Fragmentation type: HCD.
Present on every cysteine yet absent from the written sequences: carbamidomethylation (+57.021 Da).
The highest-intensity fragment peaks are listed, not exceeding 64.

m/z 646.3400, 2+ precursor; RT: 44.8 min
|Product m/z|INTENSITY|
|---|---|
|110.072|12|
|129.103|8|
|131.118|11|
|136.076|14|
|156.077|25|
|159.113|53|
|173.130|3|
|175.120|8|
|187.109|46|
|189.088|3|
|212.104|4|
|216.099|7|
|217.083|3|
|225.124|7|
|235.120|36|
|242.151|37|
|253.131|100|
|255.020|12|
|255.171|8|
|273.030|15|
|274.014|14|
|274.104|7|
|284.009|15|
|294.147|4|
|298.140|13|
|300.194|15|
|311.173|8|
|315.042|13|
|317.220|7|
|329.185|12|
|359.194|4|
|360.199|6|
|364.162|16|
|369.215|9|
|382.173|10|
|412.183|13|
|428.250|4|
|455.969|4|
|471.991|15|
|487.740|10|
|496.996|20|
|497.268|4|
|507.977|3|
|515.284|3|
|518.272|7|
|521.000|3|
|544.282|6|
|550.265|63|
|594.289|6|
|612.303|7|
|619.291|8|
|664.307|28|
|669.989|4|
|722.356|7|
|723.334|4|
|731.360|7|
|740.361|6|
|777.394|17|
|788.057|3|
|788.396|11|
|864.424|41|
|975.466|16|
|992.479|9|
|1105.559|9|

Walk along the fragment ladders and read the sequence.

Charge 2+ and m/z 646.3400 put the neutral mass of the precursor at 1290.665 Da.

y-ion ladder, read starting at the C-terminus, from H2O plus a proton (19.018):
y1 156.077: +137.059 = H
y2 253.131: +97.054 = P
y3 382.173: +129.042 = E
y5 550.265: +168.092 = possibly A + P (order not shown)
y6 664.307: +114.042 = N
y7 777.394: +113.087 = L/I
y8 864.424: +87.030 = S
y9 992.479: +128.055 = Q
y10 1105.559: +113.080 = L/I
Whole peptide (MH+) minus the last y ion: 186.11 = possibly S + V (order not shown)

b ions: N-terminus first, starting mass one proton (1.007):
b2 187.109: +186.102 = possibly S + V (order not shown)
b3 300.194: +113.085 = L/I
b4 428.250: +128.056 = Q
b5 515.284: +87.034 = S

Partial sequence: [186.102 Da]LQSLN[168.092 Da]EPH. L stands for leucine or isoleucine, which have the same mass.

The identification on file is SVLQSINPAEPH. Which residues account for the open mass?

186.102 Da is SV, whose residues add up to 186.100.
168.092 Da is PA, whose residues add up to 168.090.
The whole peptide comes to 1290.657 Da, against 1290.665 measured.

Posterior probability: 99%
Annotated peaks: 110.072 is imm(H) | 156.077 is y1+ | 159.113 is a2+ | 187.109 is b2+ | 212.104 is int NP | 216.099 is int QS | 235.120 is y2-H2O+ | 242.151 is int LQ | 253.131 is y2+ | 298.140 is int PAE | 300.194 is b3+ | 311.173 is int LQS-H2O | 329.185 is int LQS | 364.162 is y3-H2O+ | 382.173 is y3+ | 412.183 is int NPAE | 428.250 is b4+ | 487.740 is y9-H2O++ | 497.268 is b5-H2O+ | 515.284 is b5+ | 544.282 is y10-H2O++ | 550.265 is y5+ | 664.307 is y6+ | 777.394 is y7+ | 864.424 is y8+ | 975.466 is y9-NH3+ | 992.479 is y9+ | 1105.559 is y10+